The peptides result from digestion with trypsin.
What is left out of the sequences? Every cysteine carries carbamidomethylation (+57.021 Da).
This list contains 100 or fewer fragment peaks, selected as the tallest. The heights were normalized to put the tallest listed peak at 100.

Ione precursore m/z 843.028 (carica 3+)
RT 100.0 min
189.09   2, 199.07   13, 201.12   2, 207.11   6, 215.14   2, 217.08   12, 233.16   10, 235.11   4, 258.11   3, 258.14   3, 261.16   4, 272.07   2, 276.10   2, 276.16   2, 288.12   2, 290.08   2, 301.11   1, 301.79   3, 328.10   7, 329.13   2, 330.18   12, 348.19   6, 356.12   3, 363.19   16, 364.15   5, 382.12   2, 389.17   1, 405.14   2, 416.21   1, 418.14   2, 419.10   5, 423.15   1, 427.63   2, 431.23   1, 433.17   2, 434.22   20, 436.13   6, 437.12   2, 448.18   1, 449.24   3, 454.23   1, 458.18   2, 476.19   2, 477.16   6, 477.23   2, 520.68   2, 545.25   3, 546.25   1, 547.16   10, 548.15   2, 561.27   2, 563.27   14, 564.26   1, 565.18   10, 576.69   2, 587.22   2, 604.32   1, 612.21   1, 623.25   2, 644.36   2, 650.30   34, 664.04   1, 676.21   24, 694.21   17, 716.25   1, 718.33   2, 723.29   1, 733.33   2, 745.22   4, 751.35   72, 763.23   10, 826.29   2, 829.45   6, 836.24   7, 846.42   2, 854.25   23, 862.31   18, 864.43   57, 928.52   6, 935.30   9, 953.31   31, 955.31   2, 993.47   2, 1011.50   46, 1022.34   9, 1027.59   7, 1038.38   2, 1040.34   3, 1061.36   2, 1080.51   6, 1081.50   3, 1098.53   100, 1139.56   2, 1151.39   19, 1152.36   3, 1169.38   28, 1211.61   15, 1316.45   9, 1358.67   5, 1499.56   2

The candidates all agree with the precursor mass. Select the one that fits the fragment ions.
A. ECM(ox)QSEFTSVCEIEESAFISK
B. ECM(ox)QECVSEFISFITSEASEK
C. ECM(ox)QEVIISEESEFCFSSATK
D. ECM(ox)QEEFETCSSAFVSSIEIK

Chosen: B (ECM(ox)QECVSEFISFITSEASEK). Counting the matched b and y ions gives 3 for A, 20 for B, 4 for C and 4 for D.

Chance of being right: 99%
Identified fragments: int. TS = 189.09; int. SE-H2O = 199.07; int. IS = 201.12; int. SF-CO = 207.11; int. IT = 215.14; int. SE = 217.08; int. FI-CO = 233.16; int. SF = 235.11; int. QE = 258.11; y2-H2O = 258.14; int. FI = 261.16; b2-H2O = 272.07; int. M(ox)Q = 276.10; y2 = 276.16; int. SEA = 288.12; b2 = 290.08; int. FIS-H2O = 330.18; int. FIS = 348.19; y3 = 363.19; int. SEF = 364.15; int. TSEA = 389.17; int. M(ox)QE = 405.14; y4-H2O = 416.21; int. QEC = 418.14; b3-H2O = 419.10; y4 = 434.22; int. CM(ox)Q = 436.13; b3 = 437.12; int. SFIT = 449.24; int. SEFI = 477.23; y5-H2O = 545.25; y5-NH3 = 546.25; b4-H2O = 547.16; b4-NH3 = 548.15; y5 = 563.27; b4 = 565.18; y6 = 650.30; b5-H2O = 676.21; b5 = 694.21; y7-H2O = 733.33; y7 = 751.35; b6-H2O = 836.24; y8-H2O = 846.42; b6 = 854.25; y8 = 864.43; b7-H2O = 935.30; b7 = 953.31; y9-H2O = 993.47; y9 = 1011.50; b8-H2O = 1022.34; b8 = 1040.34; y10-H2O = 1080.51; y10-NH3 = 1081.50; y10 = 1098.53; b9-H2O = 1151.39; b9-NH3 = 1152.36; b9 = 1169.38; y11 = 1211.61; b10 = 1316.45; y12 = 1358.67; b12-NH3 = 1499.56